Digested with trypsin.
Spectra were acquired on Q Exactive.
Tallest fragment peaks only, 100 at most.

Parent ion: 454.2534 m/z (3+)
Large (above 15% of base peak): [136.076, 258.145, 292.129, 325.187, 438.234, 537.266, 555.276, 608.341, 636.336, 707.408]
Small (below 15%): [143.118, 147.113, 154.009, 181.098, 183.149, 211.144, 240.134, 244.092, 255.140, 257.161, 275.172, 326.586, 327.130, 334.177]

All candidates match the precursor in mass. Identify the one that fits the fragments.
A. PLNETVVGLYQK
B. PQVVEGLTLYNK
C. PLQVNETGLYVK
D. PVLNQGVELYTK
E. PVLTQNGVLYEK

The peptide is PLNETVVGLYQK (A). b and y ions matched in the spectrum: 8 for A, 2 for B, 2 for C, 1 for D and 1 for E.

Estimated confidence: 0.99
Peak identities: {"608.341": "y5", "537.266": "b5-H2O", "707.408": "y6", "438.234": "y3", "325.187": "b3", "136.076": "imm(Y)", "292.129": "int YQ", "258.145": "y2-NH3", "555.276": "b5", "636.336": "b6-H2O", "244.092": "int NE", "183.149": "a2", "334.177": "int GLY", "257.161": "y2-H2O", "275.172": "y2", "147.113": "y1", "211.144": "b2"}